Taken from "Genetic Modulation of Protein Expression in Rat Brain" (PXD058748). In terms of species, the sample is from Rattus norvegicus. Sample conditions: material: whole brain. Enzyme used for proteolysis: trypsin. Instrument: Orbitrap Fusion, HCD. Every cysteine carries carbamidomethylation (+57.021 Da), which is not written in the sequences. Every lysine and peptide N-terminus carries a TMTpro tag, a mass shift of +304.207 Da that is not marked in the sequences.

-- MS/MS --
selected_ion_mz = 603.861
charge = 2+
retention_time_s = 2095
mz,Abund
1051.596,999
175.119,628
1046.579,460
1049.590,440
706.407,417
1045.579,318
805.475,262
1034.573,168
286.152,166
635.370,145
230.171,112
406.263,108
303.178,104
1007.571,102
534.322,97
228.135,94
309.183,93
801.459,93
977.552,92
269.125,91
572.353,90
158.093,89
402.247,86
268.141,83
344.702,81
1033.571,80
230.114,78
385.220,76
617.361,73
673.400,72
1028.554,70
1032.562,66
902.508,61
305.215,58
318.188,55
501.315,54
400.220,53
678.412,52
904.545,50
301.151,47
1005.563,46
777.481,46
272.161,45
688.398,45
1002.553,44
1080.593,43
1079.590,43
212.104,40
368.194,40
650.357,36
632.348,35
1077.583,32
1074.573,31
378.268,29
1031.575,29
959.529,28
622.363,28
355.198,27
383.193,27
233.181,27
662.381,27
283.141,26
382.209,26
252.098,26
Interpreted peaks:
mz,ion
175.119,y1
303.178,y2
402.247,y3
501.315,y4
572.353,y5
673.400,y6
801.459,y7
406.263,b1
534.322,b2
635.370,b3
706.407,b4
805.475,b5
904.545,b6
158.093,y1-NH3
286.152,y2-NH3
385.220,y3-NH3
617.361,b3-H2O
688.398,b4-H2O
378.268,a1
678.412,a4
777.481,a5
272.161,int. TAV
283.141,int. QTA-H2O
301.151,int. QTA
400.220,int. QTAV
305.215,cleaved tag
Best match: TQTAVVQR (confidence 99%)
Chemical formula: C45[13C]7H92N14[15N]2O16; Explained intensity: 42%; Bonds covered: 7 of 7; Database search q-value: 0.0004; Protein: Flotillin-2 (Flot2, Q9Z2S9); Protein's organism: Rattus norvegicus; Residues the ladder does not order: none